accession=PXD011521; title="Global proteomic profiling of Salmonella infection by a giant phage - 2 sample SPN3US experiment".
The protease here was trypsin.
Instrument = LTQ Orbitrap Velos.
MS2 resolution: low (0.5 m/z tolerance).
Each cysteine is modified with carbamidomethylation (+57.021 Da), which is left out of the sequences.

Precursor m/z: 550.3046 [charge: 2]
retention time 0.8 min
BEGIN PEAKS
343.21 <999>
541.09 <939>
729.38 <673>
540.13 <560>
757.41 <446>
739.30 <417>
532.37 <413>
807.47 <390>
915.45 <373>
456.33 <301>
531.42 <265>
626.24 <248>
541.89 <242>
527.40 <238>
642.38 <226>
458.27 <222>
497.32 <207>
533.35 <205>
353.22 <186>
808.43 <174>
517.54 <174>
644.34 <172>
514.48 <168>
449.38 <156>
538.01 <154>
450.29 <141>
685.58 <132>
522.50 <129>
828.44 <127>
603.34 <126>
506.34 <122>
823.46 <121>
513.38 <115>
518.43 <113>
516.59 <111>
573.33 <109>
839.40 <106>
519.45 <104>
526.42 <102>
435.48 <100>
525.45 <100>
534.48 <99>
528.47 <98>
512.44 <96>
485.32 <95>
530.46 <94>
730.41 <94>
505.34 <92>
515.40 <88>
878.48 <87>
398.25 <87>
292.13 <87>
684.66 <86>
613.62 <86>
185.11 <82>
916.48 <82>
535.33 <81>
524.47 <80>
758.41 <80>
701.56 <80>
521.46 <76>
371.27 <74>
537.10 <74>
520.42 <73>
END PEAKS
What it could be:
1. ALSVSDALPAR, 98%
Formula: C47H82N14O16 | Precursor error: -7.9 ppm | Share of listed intensity explained: 47% | Bond coverage: 7 of 10 | Measured neutral mass: 1098.595 Da | Order not fixed by the main ion series: A1-L2, P9-R11
Matched peaks: {"b_2": 185.11, "y_3": 343.21, "b_4-H2O": 353.22, "b_4": 371.27, "y_4": 456.33, "b_5": 458.27, "y_5": 527.40, "y_5 13C": 528.47, "precursor-H2O++": 541.09, "b_6": 573.33, "b_7-H2O": 626.24, "y_6": 642.38, "b_7": 644.34, "y_7": 729.38, "y_7 13C": 730.41, "b_8": 757.41, "b_8 13C": 758.41, "y_8": 828.44, "y_9": 915.45, "y_9 13C": 916.48}